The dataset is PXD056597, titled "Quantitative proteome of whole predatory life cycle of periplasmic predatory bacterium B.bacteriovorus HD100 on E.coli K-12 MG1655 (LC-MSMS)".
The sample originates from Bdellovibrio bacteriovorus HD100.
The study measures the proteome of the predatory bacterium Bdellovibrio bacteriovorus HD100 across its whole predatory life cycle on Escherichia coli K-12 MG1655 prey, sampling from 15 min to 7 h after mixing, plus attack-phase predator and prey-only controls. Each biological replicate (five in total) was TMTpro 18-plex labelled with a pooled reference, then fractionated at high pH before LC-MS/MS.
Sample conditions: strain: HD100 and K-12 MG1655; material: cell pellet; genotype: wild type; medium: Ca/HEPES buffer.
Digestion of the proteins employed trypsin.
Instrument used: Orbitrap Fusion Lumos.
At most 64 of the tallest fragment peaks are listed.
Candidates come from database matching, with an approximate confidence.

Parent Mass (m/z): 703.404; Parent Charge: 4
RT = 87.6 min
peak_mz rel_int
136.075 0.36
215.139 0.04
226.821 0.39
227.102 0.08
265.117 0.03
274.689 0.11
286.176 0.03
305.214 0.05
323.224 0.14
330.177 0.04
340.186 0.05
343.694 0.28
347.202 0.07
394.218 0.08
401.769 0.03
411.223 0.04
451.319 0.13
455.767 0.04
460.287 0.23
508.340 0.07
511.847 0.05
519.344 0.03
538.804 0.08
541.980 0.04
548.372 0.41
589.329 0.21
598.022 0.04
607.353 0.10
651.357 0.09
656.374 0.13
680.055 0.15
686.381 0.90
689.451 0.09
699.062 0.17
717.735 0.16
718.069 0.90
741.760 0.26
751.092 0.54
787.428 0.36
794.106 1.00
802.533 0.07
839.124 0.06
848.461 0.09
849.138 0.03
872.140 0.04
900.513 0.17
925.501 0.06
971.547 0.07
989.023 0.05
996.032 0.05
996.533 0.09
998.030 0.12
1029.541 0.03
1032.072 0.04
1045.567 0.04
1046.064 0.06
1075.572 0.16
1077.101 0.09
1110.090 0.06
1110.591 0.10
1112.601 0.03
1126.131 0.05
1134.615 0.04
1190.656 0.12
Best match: [TMTpro]-TLVAILENYQREDGSVGIPK[TMTpro], strong
PTMs: a TMTpro tag on the N-terminus and a TMTpro tag on K20
Bonds covered: 7 of 19
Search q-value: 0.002
Protein match: Serine--tRNA ligase (serS, Q6MRK1)
Protein positions: 398-417
Taxon: Bdellovibrio bacteriovorus
Neutral mass: 2809.587 Da
Order not shown by the fragments: T1-L2, V3-A4, L6-D13, G14-G17
What each peak is: 136.08 imm(Y), 274.69 y2^2, 305.21 intact tag, 451.32 y1, 519.34 b2, 548.37 y2, 689.45 b4, 802.53 b5, 925.50 b13^2, 996.03 y15-18^2, 996.53 y15-18^2 13C, 1075.57 b17^2